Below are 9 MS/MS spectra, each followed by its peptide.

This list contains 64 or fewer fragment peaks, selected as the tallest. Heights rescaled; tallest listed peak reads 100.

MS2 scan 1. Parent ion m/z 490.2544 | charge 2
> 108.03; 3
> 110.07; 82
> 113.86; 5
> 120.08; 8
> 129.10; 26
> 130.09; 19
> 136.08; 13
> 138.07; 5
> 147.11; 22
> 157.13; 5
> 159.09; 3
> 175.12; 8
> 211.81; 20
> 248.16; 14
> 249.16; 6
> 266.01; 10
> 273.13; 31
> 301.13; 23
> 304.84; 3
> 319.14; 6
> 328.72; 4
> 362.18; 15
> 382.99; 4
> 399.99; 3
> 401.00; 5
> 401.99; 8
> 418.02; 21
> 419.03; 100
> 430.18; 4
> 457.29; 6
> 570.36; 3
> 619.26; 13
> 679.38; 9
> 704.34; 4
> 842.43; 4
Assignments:
ion	m/z
immonium H	110.07
immonium F	120.08
y1-H2O	129.10
y1-NH3	130.09
immonium Y	136.08
y1	147.11
y2	248.16
a2	273.13
b2	301.13
FGN internal	319.14
b3-H2O	430.18
b5	619.26
y6	679.38
y7	842.43
Candidates, best first: {"HYFGNITK": 0.99}
Neutral mass: 978.494 Da

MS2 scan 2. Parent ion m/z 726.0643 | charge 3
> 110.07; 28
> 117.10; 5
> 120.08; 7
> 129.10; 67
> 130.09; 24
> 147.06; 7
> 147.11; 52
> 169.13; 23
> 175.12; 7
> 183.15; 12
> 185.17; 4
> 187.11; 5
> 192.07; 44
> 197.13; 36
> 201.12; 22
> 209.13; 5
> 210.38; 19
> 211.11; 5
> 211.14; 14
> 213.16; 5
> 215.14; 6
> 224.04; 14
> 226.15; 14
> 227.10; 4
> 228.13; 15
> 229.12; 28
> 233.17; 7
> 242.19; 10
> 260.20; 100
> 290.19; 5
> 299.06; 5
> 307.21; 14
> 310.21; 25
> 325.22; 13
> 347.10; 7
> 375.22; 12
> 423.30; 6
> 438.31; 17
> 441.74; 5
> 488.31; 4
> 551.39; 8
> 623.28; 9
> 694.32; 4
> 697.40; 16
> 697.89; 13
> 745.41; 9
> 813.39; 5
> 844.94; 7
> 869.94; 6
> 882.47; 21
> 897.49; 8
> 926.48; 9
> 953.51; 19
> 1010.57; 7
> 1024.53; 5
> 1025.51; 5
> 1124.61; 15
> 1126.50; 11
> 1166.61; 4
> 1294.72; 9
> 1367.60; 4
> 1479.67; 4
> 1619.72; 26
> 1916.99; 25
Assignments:
ion	m/z
immonium H	110.07
y1-H2O	129.10
y1-NH3	130.09
y1	147.11
PV-CO internal	169.13
VI-CO internal	185.17
PV internal	197.13
DL-CO internal	201.12
b2-NH3	209.13
b4-NH3++	211.14
VI internal	213.16
b2	226.15
LN internal	228.13
DL internal	229.12
y2-H2O	242.19
y2	260.20
b3-H2O	307.21
PVI internal	310.21
b3	325.22
C[+71.0371]GD internal	347.10
y3	375.22
PVIL internal	423.30
b4	438.31
y7++	441.74
y4	488.31
b5	551.39
y6	745.41
y14++	813.39
b15++	844.94
y15++	869.94
y7	882.47
b8	897.49
y16++	926.48
y8	953.51
b9	1010.57
b10	1124.61
y10	1166.61
b12	1294.72
b17	1916.99
Candidates, best first: {"KPVILC[+71.0371]GDLNVAHQEIDLK": 0.90}
Neutral mass: 2175.171 Da

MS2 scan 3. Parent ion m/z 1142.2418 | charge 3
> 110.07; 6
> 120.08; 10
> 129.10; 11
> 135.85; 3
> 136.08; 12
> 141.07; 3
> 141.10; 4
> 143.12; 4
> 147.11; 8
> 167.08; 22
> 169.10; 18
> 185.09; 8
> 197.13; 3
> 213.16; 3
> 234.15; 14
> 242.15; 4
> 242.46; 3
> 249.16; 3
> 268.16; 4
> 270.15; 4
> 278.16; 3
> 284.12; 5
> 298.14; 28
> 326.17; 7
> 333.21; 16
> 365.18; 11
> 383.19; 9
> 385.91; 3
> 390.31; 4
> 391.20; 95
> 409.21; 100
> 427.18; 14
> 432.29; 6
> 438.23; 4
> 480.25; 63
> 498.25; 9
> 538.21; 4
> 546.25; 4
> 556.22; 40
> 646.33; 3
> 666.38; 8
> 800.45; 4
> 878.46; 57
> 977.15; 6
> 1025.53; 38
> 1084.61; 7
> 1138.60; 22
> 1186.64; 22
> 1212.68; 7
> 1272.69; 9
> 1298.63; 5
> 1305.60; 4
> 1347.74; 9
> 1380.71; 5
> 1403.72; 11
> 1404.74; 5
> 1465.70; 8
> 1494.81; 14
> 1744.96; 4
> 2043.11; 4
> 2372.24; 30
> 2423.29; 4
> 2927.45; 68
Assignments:
ion	m/z
immonium H	110.07
immonium F	120.08
y1-H2O	129.10
immonium Y	136.08
AP-CO internal	141.10
y1	147.11
PS-H2O internal	167.08
AP internal	169.10
PS internal	185.09
a2	197.13
LV internal	213.16
y2	234.15
TAP internal	270.15
PDA internal	284.12
PAE internal	298.14
b3	326.17
y3	333.21
b4-H2O	409.21
PAEE internal	427.18
y4	432.29
b5-H2O	480.25
b5	498.25
PDAYV internal	546.25
PAEEE internal	556.22
y6	666.38
y8	878.46
y9	1025.53
y10	1138.60
y22++	1186.64
y14	1494.81
y16	1744.96
y22	2372.24
y27	2927.45
Candidates, best first: {"(-17.03)-QLTTAPAEEEPSSNEIHIGSLVIFPDAYVVSK": 0.90}
Neutral mass: 3423.704 Da

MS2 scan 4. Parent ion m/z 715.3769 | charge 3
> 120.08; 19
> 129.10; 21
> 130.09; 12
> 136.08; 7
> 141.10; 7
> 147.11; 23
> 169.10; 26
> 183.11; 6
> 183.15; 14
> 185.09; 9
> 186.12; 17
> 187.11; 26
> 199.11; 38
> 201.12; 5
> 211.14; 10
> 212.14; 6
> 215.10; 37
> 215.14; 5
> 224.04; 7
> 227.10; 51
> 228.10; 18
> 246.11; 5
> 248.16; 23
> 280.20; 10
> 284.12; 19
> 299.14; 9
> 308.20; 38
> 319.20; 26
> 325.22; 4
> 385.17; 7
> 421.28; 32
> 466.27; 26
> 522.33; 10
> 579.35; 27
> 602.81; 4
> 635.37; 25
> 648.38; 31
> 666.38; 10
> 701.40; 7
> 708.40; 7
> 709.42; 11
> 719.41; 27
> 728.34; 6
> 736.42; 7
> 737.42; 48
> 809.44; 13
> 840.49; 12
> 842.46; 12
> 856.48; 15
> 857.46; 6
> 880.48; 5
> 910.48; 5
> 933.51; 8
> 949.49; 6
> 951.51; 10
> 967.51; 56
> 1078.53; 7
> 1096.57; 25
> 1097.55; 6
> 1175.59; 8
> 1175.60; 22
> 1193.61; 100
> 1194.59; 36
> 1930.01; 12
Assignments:
ion	m/z
immonium F	120.08
y1-H2O	129.10
y1-NH3	130.09
AP-CO internal	141.10
y1	147.11
AP internal	169.10
PI-CO internal	183.15
a2	187.11
PE-CO internal	199.11
PI internal	211.14
b2	215.10
LT internal	215.14
PE internal	227.10
TGS-H2O internal	228.10
TGS internal	246.11
y2	248.16
PEG internal	284.12
PPI internal	308.20
y3	319.20
SAPE internal	385.17
PPIL internal	421.28
y4	466.27
PPILT internal	522.33
y5	579.35
b6	635.37
y6	708.40
b7	736.42
y7	809.44
b9	880.48
y8	910.48
b10-H2O	933.51
y9-H2O	949.49
b10	951.51
y9	967.51
y10-H2O	1078.53
y10	1096.57
y11-H2O	1175.59
y11	1193.61
y19	1930.01
Candidates, best first: {"VDPPILTGSAPEGTTELFATK": 0.99}
Neutral mass: 2143.109 Da

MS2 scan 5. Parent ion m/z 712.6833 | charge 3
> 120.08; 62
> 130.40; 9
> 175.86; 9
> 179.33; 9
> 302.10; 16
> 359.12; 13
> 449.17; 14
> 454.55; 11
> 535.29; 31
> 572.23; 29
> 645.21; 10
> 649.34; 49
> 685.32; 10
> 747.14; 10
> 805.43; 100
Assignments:
ion	m/z
immonium F	120.08
GED internal	302.10
b3	359.12
y5	535.29
b5	572.23
y6	649.34
b6	685.32
y8	805.43
Candidates, best first: {"NDENVLVFGEDVGVNGGVFR": 0.90}
Neutral mass: 2135.028 Da

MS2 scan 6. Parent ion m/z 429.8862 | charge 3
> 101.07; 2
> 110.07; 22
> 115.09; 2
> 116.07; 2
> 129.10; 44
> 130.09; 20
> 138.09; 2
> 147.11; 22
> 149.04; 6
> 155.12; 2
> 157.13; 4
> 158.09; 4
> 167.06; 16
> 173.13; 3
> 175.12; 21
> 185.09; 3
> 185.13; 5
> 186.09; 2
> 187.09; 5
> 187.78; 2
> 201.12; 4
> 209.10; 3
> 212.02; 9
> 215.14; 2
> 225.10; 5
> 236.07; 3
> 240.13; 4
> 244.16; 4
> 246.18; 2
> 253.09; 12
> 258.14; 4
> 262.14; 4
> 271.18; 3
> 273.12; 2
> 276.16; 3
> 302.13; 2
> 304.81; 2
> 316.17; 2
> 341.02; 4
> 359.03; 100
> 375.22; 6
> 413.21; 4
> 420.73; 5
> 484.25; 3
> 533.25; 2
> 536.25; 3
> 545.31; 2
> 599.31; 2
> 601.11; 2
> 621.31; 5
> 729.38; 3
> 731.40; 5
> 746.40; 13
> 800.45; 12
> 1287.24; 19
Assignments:
ion	m/z
immonium H	110.07
y1-H2O	129.10
y1-NH3	130.09
y1	147.11
a2	225.10
b2	253.09
y2-H2O	258.14
y2	276.16
y3	413.21
y4	484.25
b5-H2O	536.25
y5	621.31
Candidates, best first: {"DHTTVIHAHEK": 0.99}
Neutral mass: 1286.637 Da

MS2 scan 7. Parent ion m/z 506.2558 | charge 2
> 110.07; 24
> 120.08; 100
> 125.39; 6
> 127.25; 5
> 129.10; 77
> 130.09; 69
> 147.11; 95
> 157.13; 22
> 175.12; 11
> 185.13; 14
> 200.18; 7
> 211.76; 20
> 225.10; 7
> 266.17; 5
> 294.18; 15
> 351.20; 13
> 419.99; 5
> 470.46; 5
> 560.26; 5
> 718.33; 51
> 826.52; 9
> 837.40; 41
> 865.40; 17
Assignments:
ion	m/z
immonium F	120.08
y1-H2O	129.10
y1-NH3	130.09
y1	147.11
y2	294.18
y3	351.20
b6	560.26
b8	718.33
y9-H2O	837.40
b9	865.40
Candidates, best first: {"RMSAGGTGFK": 0.90}
Neutral mass: 1010.497 Da

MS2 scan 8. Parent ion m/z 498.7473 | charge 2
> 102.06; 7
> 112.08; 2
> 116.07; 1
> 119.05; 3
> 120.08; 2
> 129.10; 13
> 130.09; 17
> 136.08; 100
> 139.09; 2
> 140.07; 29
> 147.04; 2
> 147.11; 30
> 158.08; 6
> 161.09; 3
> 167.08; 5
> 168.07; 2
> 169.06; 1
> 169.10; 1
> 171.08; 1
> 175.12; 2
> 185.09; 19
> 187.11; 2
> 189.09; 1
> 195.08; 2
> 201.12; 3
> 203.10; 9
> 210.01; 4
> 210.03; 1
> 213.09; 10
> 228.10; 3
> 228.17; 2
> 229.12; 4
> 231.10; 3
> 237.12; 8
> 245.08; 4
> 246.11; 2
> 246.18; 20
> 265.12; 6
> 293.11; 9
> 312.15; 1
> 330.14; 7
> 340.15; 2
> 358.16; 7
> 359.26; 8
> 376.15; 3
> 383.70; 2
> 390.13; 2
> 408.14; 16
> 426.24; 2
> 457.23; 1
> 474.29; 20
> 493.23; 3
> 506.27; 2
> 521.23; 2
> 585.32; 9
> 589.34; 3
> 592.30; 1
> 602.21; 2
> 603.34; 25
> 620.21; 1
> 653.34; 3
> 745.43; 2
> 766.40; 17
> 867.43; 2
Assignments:
ion	m/z
a1	102.06
y1-H2O	129.10
y1-NH3	130.09
immonium Y	136.08
y1	147.11
DI-CO internal	201.12
a2	203.10
b2-H2O	213.09
y2-H2O	228.17
DI internal	229.12
b2	231.10
TY-CO internal	237.12
ED internal	245.08
y2	246.18
TY internal	265.12
YE internal	293.11
EDI-H2O internal	340.15
EDI internal	358.16
y3	359.26
b3-H2O	376.15
y6++	383.70
YED-H2O internal	390.13
YED internal	408.14
y4	474.29
YEDI internal	521.23
y5-H2O	585.32
y5	603.34
b5-H2O	620.21
y6	766.40
Candidates, best first: {"ETYEDIVK": 0.99}
Neutral mass: 995.480 Da

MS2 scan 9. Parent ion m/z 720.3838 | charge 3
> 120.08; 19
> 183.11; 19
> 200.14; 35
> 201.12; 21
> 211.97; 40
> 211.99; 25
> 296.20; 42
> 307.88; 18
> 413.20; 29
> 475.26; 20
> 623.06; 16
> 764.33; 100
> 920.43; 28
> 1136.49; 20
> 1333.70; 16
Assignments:
ion	m/z
b2-H2O	183.11
b2	201.12
b3-H2O	296.20
PSID internal	413.20
y4	475.26
y6	764.33
y8	920.43
y10	1136.49
Candidates, best first: {"VTIISVIPSIDTGVC[+71.0371]DAQTR": 0.90}
Neutral mass: 2158.130 Da

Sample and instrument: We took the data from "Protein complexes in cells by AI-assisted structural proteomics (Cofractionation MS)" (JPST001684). Source species: Bacillus subtilis subsp. subtilis str. 168. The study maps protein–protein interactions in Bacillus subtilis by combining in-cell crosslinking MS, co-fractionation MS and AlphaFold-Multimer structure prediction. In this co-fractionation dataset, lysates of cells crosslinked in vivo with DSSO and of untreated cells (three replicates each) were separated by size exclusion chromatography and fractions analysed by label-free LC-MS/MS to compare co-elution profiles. The digest was prepared with trypsin. Mass spectrometer: Q Exactive.